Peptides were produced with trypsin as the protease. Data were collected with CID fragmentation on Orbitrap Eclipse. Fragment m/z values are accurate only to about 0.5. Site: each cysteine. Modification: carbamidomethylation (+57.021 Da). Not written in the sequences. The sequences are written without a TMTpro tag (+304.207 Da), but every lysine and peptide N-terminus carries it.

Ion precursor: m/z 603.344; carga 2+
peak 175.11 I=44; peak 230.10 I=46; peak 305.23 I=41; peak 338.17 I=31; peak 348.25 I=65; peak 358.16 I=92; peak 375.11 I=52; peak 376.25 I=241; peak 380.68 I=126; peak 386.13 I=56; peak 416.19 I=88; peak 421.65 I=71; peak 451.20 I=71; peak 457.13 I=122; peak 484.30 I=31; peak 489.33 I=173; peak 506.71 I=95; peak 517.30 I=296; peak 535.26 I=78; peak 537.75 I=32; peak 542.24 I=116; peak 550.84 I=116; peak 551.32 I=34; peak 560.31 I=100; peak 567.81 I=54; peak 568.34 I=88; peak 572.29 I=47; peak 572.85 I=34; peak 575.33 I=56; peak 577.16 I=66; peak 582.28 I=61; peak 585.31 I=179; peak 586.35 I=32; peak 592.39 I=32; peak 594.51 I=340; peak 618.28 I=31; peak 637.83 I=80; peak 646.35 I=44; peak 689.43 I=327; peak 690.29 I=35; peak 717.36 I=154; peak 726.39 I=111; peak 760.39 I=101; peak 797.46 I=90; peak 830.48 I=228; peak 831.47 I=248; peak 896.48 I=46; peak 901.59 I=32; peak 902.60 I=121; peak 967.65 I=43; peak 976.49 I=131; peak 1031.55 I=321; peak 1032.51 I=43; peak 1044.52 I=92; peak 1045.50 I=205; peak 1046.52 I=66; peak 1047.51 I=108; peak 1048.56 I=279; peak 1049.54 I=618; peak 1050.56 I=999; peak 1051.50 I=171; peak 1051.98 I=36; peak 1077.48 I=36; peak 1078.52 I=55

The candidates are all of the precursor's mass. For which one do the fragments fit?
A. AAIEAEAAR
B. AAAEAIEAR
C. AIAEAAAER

AIAEAAAER, choice C.

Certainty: secure
Peak labels:
175.11 y1
375.11 y3
517.30 y5
646.35 y6
717.36 y7
830.48 y8
416.19 y8^2
376.25 b1
489.33 b2
560.31 b3
689.43 b4
760.39 b5
831.47 b6
902.60 b7
1031.55 b8
358.16 y3-17
542.24 b3-18
348.25 a1
594.51 precursor-18^2
690.29 b4+i
1032.51 b8+i